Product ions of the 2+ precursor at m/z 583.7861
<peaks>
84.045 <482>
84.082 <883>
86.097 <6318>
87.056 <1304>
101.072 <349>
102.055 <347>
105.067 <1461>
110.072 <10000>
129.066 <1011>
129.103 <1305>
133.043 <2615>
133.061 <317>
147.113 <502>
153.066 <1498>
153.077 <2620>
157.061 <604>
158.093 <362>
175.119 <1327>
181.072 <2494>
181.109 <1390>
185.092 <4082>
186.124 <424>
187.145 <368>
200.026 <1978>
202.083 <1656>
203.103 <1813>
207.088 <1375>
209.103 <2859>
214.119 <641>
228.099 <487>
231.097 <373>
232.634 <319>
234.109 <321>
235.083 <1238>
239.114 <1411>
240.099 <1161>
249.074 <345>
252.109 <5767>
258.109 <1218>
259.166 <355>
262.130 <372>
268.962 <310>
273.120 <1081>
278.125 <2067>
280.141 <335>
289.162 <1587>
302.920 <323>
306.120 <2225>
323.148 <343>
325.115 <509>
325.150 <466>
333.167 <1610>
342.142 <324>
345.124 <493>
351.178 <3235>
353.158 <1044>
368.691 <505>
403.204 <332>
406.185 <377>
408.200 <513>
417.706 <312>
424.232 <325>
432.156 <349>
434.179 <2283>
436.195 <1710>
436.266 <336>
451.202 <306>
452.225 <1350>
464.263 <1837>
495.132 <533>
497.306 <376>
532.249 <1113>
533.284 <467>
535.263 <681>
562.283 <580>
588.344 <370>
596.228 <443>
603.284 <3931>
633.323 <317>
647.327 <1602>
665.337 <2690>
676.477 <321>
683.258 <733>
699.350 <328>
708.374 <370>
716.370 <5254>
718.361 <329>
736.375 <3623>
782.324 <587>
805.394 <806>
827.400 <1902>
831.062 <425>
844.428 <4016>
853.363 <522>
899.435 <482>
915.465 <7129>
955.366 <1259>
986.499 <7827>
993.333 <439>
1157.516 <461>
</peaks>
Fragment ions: 175.119 [y1 +R]; 289.162 [y2 +N]; 532.249 [y4 +NE]; 603.284 [y5 +A]; 716.370 [y6 +L]; 844.428 [y7 +Q]; 915.465 [y8 +A]; 986.499 [y9 +A]; 181.072 [b1 +[+43.0058]-H]; 252.109 [b2 +A]; 323.148 [b3 +A]; 451.202 [b4 +Q]; 158.093 [y1-NH3]; 827.400 [y7-NH3]; 434.179 [b4-NH3]; 153.077 [a1]; 84.045 [Imm-E-H2O]; 86.097 [Imm-L/I]; 87.056 [Imm-N]; 101.072 [Imm-Q]; 102.055 [Imm-E]; 110.072 [Imm-H]
What it could be: {"[+43.0058]-HAAQLANENR": "90%"}
Modifications: carbamylation on the N-terminus | Calculated monoisotopic mass: 1165.5588 Da | Precursor error: -1.0 ppm | Matched intensity: 47% | Precursor neutral mass: 1165.558 Da

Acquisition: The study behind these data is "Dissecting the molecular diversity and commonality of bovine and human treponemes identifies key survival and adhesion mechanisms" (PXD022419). The sample: organism: Treponema phagedenis; material: cell pellet. Enzymatic digestion was performed using trypsin. The measurements were made on Q Exactive.